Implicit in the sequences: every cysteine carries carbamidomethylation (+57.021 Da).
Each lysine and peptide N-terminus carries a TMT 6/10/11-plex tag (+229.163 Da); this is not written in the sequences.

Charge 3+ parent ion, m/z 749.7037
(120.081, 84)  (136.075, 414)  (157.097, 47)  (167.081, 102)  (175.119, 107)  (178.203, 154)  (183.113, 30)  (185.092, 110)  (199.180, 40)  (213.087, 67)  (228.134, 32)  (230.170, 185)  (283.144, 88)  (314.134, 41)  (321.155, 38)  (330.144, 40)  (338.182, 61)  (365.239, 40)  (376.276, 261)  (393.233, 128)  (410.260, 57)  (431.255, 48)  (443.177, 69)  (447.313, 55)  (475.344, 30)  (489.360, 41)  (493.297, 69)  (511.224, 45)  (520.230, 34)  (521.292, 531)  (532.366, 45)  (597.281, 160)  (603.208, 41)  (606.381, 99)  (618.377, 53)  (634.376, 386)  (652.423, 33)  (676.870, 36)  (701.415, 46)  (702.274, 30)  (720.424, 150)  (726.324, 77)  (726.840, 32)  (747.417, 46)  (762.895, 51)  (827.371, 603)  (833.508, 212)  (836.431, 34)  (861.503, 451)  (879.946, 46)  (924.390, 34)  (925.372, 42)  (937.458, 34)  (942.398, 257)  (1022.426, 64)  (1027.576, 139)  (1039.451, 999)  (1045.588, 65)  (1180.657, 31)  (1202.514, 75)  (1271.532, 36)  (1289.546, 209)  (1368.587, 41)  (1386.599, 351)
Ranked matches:
  YQLNLPSYPDTECVYR (99%)
Chemical formula: C98[13C]4H152N23[15N]O31S
Calculated mass: 2246.0881 Da
Precursor error: +0.5 ppm
Intensity explained: 81%
Bond coverage: 13 of 15
From protein: NAD(P)H-hydrate epimerase (Naxe, Q8K4Z3)
Taxon: Mus musculus
Neutral mass: 2246.089 Da
Fragment assignments:
(120.081, 84) [unassigned]  (136.075, 414) [Imm-Y]  (157.097, 47) [internal PS-28]  (167.081, 102) [internal PS-18]  (175.119, 107) [y1]  (178.203, 154) [unassigned]  (183.113, 30) [unassigned]  (185.092, 110) [internal PS]  (199.180, 40) [unassigned]  (213.087, 67) [internal PD]  (228.134, 32) [internal LN]  (230.170, 185) [tag ion]  (283.144, 88) [unassigned]  (314.134, 41) [internal PDT]  (321.155, 38) [y2-17]  (330.144, 40) [unassigned]  (338.182, 61) [y2]  (365.239, 40) [a1]  (376.276, 261) [unassigned]  (393.233, 128) [b1]  (410.260, 57) [unassigned]  (431.255, 48) [unassigned]  (443.177, 69) [internal PDTE]  (447.313, 55) [unassigned]  (475.344, 30) [unassigned]  (489.360, 41) [unassigned]  (493.297, 69) [a2]  (511.224, 45) [y8-18(2+)]  (520.230, 34) [y8(2+)]  (521.292, 531) [b2]  (532.366, 45) [unassigned]  (597.281, 160) [y4]  (603.208, 41) [internal PDTEC]  (606.381, 99) [a3]  (618.377, 53) [unassigned]  (634.376, 386) [b3]  (652.423, 33) [unassigned]  (676.870, 36) [unassigned]  (701.415, 46) [unassigned]  (702.274, 30) [internal PDTECV]  (720.424, 150) [unassigned]  (726.324, 77) [y5]  (726.840, 32) [unassigned]  (747.417, 46) [unassigned]  (762.895, 51) [unassigned]  (827.371, 603) [y6]  (833.508, 212) [a5]  (836.431, 34) [unassigned]  (861.503, 451) [b5]  (879.946, 46) [unassigned]  (924.390, 34) [y7-18]  (925.372, 42) [y7-17]  (937.458, 34) [unassigned]  (942.398, 257) [y7]  (1022.426, 64) [y8-17]  (1027.576, 139) [b7-18]  (1039.451, 999) [y8]  (1045.588, 65) [b7]  (1180.657, 31) [unassigned]  (1202.514, 75) [y9]  (1271.532, 36) [y10-18]  (1289.546, 209) [y10]  (1368.587, 41) [y11-18]  (1386.599, 351) [y11]

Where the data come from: This sample is of Mus musculus origin. The sample: run type: fraction series; material: liver; genotype: Hlcs floxed; time: 24 h fasted; tmt mix: eGFP-injected control and iCre-injected Hlcs liver knockout; fraction: 2. The protease used was trypsin. Precursors were fragmented using HCD; instrument: Orbitrap Fusion Lumos.